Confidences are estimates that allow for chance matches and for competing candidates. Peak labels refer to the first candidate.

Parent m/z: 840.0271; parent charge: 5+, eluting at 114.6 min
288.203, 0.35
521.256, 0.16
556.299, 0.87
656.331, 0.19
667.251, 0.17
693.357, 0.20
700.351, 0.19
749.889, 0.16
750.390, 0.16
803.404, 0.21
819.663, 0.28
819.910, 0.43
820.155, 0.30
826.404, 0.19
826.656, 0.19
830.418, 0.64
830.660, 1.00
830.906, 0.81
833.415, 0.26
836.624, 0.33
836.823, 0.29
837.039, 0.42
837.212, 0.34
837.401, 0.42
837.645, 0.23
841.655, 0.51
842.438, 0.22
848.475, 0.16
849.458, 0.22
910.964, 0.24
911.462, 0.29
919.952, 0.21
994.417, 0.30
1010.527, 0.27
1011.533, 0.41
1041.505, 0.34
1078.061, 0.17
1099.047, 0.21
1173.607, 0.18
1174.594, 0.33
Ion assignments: y4 556.299 | y5 +H 693.357 | y6 +H 830.418 | y8 +PN 1041.505 | y8++ 521.256 | y14++ 842.438 | y15++ +H 910.964 | y17++ +AQ 1010.527 | y21+++ 803.404 | b7 750.390 | b8 +V 849.458 | b15++ 830.906 | precursor-NH3^5 836.624 | precursor-NH3^5 13C 836.823 | y15++ 13C 911.462
Likeliest peptide: LASHLNNVFVQQGHDQSSTLAQHSVELTLPNHHPFHR [good]
Modifications: none
Molecular formula: C184H279N59O55
Explained intensity: 41%
From protein: Exocyst complex component 1 (EXOC1, Q9NV70)
Position in protein: 347-383
Measured neutral mass: 4195.099 Da

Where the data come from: Organism: Homo sapiens. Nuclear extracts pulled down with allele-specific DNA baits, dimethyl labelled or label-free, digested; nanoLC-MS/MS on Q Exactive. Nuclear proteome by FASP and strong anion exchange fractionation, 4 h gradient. The sample: strain: LoVo. The protease here was trypsin. Fragmentation | HCD.